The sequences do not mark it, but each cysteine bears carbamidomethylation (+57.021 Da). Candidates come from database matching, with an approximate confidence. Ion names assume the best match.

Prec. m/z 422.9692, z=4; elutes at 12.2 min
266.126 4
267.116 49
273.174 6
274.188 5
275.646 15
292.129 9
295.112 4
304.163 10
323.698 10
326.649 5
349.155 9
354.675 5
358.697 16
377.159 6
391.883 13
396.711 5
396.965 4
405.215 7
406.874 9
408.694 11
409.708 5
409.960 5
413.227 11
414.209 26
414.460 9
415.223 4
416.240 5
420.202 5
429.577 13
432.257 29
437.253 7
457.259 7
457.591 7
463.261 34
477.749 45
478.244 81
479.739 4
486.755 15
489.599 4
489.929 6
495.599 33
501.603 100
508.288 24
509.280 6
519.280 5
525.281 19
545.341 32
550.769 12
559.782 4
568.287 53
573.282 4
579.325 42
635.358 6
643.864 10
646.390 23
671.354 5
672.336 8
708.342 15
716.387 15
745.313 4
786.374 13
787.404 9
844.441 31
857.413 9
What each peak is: y13^3+ = 501.603; y12^3+ = 463.261; y4 = 545.341; y3 = 432.257; y5 = 646.390; y14^3+ = 525.281; y11^3+ = 429.577; y10^3+ = 391.883; y2 = 304.163; y5^2+ = 323.698; y11^2+ = 643.864; b6 = 672.336; y4^2+ = 273.174; y7^2+ = 416.240
Rank 1: DADTLRGENATLKER
Estimated probability: 99%
Mods: none | Calculated mass: 1687.8489 Da | Explained intensity: 31% | Bonds covered: 11 of 14 | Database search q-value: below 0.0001 | Protein: Uncharacterized protein (MXAN_7460, Q1CVK8) | Observed mass: 1687.848 Da
Another precursor seems to contribute: MYQGAHAAYVR, charge 3, m/z 422.87; its peaks: y2 = 274.188; b2 = 295.112; y3 = 437.253; y4 = 508.288; y5 = 579.325; y6 = 716.387; y8 = 844.441

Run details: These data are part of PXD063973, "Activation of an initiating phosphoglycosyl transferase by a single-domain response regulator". Species of origin: Myxococcus xanthus DK 1622. Experimental condition: strain: DK1622 background; material: cells. Proteolysis was carried out with trypsin. How were the spectra acquired? On Orbitrap Exploris 480, using HCD.